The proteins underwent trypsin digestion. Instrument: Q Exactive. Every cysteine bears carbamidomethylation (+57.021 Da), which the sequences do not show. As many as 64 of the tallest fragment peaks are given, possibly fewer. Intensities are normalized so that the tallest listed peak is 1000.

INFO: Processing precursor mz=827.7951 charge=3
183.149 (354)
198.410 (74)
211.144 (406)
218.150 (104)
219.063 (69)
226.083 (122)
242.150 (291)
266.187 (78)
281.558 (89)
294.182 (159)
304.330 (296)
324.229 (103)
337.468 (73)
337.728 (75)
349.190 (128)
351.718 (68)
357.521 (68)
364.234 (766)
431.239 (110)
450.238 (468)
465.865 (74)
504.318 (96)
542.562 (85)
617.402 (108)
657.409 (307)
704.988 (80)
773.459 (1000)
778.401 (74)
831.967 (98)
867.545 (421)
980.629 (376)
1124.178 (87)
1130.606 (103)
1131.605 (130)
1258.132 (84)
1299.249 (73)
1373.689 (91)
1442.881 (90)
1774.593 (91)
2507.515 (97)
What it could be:
1. LLHPPVPILQNEGNWPLLTMAK	very likely, 90%
Calculated mass: 2480.3614 Da
Precursor mass error: +0.8 ppm
Cleavages seen: 10 of 21
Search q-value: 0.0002
Measured neutral mass: 2480.363 Da
Interpreted peaks:
218.15  y2
349.19  y3
450.24  y4
773.46  y7
1130.61  y10
1373.69  y12
364.23  b3
657.41  b6
867.55  b8
980.63  b9
183.15  internal PI-CO
211.14  internal PI
242.15  internal LQ
294.18  internal PPV
324.23  internal PIL
431.24  internal HPPV
504.32  internal PPVPI
617.40  internal PPVPIL
1131.61  y10 M+1